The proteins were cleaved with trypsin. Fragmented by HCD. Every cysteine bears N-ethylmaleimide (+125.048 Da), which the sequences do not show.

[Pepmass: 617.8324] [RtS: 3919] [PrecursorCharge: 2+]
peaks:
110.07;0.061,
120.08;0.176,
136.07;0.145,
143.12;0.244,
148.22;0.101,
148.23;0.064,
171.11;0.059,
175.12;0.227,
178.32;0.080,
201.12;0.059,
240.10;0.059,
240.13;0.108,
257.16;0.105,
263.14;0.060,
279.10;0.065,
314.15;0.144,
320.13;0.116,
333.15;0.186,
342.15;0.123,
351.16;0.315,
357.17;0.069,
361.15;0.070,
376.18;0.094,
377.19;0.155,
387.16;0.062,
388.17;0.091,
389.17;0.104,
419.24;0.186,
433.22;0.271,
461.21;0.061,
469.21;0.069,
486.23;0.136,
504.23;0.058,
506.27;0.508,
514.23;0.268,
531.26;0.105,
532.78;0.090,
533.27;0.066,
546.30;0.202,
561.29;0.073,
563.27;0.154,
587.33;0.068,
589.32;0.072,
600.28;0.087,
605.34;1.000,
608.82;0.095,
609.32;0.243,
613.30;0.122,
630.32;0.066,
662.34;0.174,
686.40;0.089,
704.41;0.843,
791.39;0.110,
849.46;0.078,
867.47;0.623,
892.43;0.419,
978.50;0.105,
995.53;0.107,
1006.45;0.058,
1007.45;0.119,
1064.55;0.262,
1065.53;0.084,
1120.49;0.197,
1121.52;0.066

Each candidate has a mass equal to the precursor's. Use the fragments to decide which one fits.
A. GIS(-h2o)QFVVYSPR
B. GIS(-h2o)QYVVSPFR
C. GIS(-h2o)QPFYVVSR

The answer is B. Matching b and y ions: 8 for A, 14 for B and 8 for C.

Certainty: 90%
What each peak is:
mz,ion
175.12,y1
419.24,y3
506.27,y4
605.34,y5
704.41,y6
867.47,y7
995.53,y8
1064.55,y9
532.78,y9^2+
589.32,y10^2+
171.11,b2
240.13,b3
531.26,b5
630.32,b6
587.33,y5-H2O
686.40,y6-H2O
849.46,y7-H2O
978.50,y8-NH3
351.16,b4-NH3
514.23,b5-NH3
613.30,b6-NH3
143.12,a2
608.82,parent-H2O^2+
609.32,parent-NH3^2+
263.14,YV internal
361.15,S(-h2o)QY internal
120.08,imm. F
136.07,imm. Y